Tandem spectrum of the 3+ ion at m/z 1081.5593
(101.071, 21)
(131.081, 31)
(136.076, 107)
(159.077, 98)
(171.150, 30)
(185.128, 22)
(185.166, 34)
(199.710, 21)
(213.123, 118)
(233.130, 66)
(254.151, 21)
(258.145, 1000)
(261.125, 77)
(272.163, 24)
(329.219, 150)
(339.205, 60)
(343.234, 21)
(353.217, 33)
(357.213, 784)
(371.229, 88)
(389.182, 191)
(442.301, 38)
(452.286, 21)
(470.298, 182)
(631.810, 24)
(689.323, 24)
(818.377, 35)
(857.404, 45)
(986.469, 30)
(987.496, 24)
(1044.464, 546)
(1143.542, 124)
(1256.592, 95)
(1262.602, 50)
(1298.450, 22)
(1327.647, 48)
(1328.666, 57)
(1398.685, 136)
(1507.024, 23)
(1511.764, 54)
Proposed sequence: SAVVIPYQPNGTVEYLIAAIVPEEHEFEK
Assignment confidence: 90%
Monoisotopic mass: 3241.6547 Da
Explained intensity: 85%
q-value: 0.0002
Source protein: D-alanine--D-alanyl carrier protein ligase (dltA, P39581)
Position in protein: 425-453
Organism: Bacillus subtilis
Order not shown by the fragments: S1-A2, P6-L16, P22-E23, H25-K29
Labelled peaks:
(101.071, 21) [Imm-Q]
(131.081, 31) [a2]
(136.076, 107) [Imm-Y]
(159.077, 98) [b2]
(171.150, 30) [?]
(185.128, 22) [internal-IA]
(185.166, 34) [?]
(199.710, 21) [?]
(213.123, 118) [?]
(233.130, 66) [internal-PY-CO]
(254.151, 21) [?]
(258.145, 1000) [b3]
(261.125, 77) [internal-PY]
(272.163, 24) [?]
(329.219, 150) [a4]
(339.205, 60) [b4-H2O]
(343.234, 21) [?]
(353.217, 33) [?]
(357.213, 784) [b4]
(371.229, 88) [?]
(389.182, 191) [internal-PYQ]
(442.301, 38) [a5]
(452.286, 21) [b5-H2O]
(470.298, 182) [b5]
(631.810, 24) [?]
(689.323, 24) [y5]
(818.377, 35) [y6]
(857.404, 45) [?]
(986.469, 30) [?]
(987.496, 24) [?]
(1044.464, 546) [y8]
(1143.542, 124) [y9]
(1256.592, 95) [y10]
(1262.602, 50) [?]
(1298.450, 22) [?]
(1327.647, 48) [y11]
(1328.666, 57) [?]
(1398.685, 136) [y12]
(1507.024, 23) [?]
(1511.764, 54) [y13]

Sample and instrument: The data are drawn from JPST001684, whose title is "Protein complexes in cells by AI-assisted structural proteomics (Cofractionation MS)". Sample source (organism): Bacillus subtilis subsp. subtilis str. 168. The sample: strain: 168. Proteolysis was carried out with trypsin. Analysis was carried out on Q Exactive.